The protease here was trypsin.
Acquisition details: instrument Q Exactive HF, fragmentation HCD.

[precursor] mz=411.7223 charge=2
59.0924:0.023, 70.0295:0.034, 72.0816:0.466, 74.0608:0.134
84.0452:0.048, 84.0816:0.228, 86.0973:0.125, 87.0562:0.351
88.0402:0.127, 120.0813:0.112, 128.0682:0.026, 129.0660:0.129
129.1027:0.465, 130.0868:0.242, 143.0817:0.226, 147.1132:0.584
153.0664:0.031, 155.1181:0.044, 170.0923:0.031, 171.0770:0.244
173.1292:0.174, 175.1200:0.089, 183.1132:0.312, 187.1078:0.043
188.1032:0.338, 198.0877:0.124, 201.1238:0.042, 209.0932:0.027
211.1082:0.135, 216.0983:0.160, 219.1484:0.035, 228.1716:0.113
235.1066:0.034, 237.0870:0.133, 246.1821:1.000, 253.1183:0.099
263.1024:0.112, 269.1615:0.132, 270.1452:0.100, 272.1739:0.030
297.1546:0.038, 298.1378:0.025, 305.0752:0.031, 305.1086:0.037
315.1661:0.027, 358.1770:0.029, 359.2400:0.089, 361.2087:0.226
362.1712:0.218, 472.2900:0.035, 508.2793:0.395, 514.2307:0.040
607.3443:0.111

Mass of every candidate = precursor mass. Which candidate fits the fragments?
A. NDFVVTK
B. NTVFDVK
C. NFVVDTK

B
Tally of matched b and y ions: 1 for A, 7 for B and 1 for C.

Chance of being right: 99%
Fragment ions:
147.1132,y1
246.1821,y2
361.2087,y3
508.2793,y4
607.3443,y5
216.0983,b2
315.1661,b3
129.1027,y1-H2O
130.0868,y1-NH3
228.1716,y2-H2O
198.0877,b2-H2O
297.1546,b3-H2O
298.1378,b3-NH3
87.0562,a1
188.1032,a2
173.1292,internal-TV-CO
183.1132,internal-TV-H2O
201.1238,internal-TV
235.1066,internal-FD-CO
263.1024,internal-FD
362.1712,internal-VFD
72.0816,immonium V
74.0608,immonium T
84.0816,immonium K-NH3
88.0402,immonium D
120.0813,immonium F